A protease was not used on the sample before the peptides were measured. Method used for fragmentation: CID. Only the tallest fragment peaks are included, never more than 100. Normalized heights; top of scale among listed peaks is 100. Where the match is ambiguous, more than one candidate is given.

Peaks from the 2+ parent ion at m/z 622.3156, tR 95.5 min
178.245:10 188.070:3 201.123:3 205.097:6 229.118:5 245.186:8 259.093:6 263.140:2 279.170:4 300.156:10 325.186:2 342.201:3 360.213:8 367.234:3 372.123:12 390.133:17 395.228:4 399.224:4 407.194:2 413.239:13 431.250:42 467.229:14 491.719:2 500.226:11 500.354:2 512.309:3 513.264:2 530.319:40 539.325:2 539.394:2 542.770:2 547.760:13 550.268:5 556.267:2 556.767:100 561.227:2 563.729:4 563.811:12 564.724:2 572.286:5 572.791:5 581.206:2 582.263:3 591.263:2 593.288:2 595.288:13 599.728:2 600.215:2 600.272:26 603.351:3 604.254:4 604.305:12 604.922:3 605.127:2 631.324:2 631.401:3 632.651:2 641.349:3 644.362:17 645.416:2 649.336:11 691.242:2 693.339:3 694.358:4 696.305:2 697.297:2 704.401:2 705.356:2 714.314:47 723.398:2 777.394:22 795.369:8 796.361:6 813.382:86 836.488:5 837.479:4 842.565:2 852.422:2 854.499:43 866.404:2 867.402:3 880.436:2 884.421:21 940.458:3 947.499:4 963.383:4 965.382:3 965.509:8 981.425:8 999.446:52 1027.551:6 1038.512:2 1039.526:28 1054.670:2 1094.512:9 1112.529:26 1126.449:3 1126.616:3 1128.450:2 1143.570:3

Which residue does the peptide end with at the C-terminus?
The residue is leucine or isoleucine (L/I).

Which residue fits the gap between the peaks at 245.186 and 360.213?
The interval measures 115.027 and matches aspartate (D), residue mass 115.027.

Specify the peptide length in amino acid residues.
The peptide is 11 residues long.

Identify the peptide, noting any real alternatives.
- EEMPLNVADLI (confidence 0.99)

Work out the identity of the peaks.
201.123 internal DL-CO; 229.118 internal DL; 245.186 y2; 259.093 b2; 300.156 internal ADL; 325.186 internal PLN; 342.201 y3-H2O; 360.213 y3; 372.123 b3-H2O; 390.133 b3; 399.224 internal VADL; 413.239 y4-H2O; 431.250 y4; 512.309 y5-H2O; 530.319 y5; 582.263 b5-H2O; 600.272 b5; 644.362 y6; 696.305 b6-H2O; 714.314 b6; 795.369 b7-H2O; 796.361 b7-NH3; 813.382 b7; 836.488 y8-H2O; 837.479 y8-NH3; 854.499 y8; 866.404 b8-H2O; 884.421 b8; 999.446 b9; 1094.512 b10-H2O; 1112.529 b10
Apparently also in the isolation window: ILVEADSLWVV [z=2] - 603.351 y5; 641.349 b6; 1027.551 b9; 1126.616 b10